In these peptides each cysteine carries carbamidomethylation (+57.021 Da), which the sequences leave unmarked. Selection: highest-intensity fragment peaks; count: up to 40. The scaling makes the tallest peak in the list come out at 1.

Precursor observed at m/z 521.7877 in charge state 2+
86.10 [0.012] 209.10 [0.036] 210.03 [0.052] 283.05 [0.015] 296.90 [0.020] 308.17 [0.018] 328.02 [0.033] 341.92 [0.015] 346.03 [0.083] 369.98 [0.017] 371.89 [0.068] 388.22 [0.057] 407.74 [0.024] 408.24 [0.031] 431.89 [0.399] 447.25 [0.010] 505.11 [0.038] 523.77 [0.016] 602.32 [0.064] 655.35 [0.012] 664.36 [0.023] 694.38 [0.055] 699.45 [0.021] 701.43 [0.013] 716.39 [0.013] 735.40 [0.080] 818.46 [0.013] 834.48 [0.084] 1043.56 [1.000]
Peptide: AHVAYIPSGK, probability 90%
Elemental formula: C48H75N13O13
Intensity explained: 14%
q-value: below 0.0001
Stretches of unproven order: A1-H2, Y5-I6, P7-K10
Assigned peaks: y(4) (388.22), y(6) (664.36), y(7) (735.40), y(8) (834.48), b(2) (209.10), b(3) (308.17), b(6) (655.35), Imm-L/I (86.10)

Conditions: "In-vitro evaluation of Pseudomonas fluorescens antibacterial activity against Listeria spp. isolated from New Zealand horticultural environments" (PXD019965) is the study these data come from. The specimen is from Pseudomonas fluorescens. Conditions of this sample: material: cells; medium: BHI broth; time: 24 h growth; extract: whole-cell lysate, tryptic digest. The enzyme used for digestion was trypsin. Tandem mass spectra were obtained on TripleTOF 6600.